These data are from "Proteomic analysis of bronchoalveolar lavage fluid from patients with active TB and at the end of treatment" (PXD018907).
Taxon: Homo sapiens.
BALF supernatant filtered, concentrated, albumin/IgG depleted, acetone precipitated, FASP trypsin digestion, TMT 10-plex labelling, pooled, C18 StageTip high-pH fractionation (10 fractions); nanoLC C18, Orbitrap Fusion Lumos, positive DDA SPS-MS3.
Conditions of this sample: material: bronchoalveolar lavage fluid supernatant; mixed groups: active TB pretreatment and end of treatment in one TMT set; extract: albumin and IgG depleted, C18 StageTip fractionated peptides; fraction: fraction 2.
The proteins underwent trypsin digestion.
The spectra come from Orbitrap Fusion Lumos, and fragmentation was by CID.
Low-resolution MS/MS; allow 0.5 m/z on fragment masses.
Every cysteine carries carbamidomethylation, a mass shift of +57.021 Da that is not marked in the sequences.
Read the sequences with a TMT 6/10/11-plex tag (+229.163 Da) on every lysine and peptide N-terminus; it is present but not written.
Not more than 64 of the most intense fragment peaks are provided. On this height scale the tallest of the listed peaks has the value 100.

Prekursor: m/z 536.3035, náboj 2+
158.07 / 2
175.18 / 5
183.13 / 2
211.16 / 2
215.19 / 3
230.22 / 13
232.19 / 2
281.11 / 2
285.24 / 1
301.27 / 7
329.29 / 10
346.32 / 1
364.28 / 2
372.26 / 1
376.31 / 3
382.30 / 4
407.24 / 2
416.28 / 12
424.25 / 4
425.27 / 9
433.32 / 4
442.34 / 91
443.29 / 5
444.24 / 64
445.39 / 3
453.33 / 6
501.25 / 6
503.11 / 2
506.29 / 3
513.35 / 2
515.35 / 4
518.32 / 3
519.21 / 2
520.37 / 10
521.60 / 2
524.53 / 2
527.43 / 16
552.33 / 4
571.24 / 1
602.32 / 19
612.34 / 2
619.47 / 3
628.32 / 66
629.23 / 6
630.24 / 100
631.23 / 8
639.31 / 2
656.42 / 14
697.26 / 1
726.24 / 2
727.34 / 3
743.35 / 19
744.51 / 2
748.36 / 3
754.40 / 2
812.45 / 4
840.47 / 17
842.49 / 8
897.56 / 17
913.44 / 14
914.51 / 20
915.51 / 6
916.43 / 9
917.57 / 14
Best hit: VDGEPLGR
Estimated confidence: 99%
Modified residues: only the fixed ones
Molecular formula: C43[13C]4H79N12[15N]O15
Calculated mass: 1070.5923 Da
Error: +0.1 ppm
Explained intensity: 73%
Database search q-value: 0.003
Species: Homo sapiens
Precursor neutral mass: 1070.592 Da
Cleavage: one end was not made by the enzyme
Residues whose order the peaks leave open: none
Fragment matches:
y1+ 175.18
y2-NH3+ 215.19
a1+ 301.27
b1+ 329.29
a2+ 416.28
y4-H2O+ 424.25
y4-NH3+ 425.27
y4+ 442.34
y4+ 13C 443.29
b2+ 444.24
b2+ 13C 445.39
b3+ 501.25
precursor-H2O++ 527.43
a4+ 602.32
b4-H2O+ 612.34
y6+ 628.32
y6+ 13C 629.23
b4+ 630.24
b4+ 13C 631.23
b5+ 727.34
y7+ 743.35
y7+ 13C 744.51
a6+ 812.45
b6+ 840.47
b7+ 897.56